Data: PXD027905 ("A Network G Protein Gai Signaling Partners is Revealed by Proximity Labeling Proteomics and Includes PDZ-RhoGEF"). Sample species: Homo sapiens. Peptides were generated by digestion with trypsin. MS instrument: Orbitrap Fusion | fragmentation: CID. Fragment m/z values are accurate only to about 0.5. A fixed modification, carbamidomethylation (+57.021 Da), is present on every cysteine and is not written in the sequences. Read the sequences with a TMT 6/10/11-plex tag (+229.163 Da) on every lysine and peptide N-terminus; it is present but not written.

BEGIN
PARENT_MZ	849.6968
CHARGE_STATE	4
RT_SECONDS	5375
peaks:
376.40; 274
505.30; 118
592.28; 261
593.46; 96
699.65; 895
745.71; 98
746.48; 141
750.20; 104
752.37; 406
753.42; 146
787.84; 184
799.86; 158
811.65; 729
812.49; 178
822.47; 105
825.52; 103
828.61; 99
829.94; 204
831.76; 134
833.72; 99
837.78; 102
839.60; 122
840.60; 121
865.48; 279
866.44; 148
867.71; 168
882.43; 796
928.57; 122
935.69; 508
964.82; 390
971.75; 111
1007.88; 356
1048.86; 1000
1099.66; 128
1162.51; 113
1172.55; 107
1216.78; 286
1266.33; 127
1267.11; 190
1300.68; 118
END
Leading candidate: RRPVSVSPSSSQEISENQYAVICSEK
Certainty: 90%
Other candidates: nothing close
Cleavages seen: 9 of 25; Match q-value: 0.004; Organism: Homo sapiens; Order not fixed by the main ion series: R1-S5, V6-Q18
Peak labels: 376.40 is y1 | 505.30 is y2 | 592.28 is y3 | 752.37 is y4 | 865.48 is y5 | 825.52 is b5 | 1099.66 is b18^2 | 787.84 is b19^3 | 1216.78 is b20^2 | 811.65 is b20^3 | 1266.33 is b21^2 | 882.43 is b22^3 | 935.69 is b23^3 | 1007.88 is b25^3 | 964.82 is b24^3 or y6 | 593.46 is y3+i | 753.42 is y4+i | 866.44 is y5+i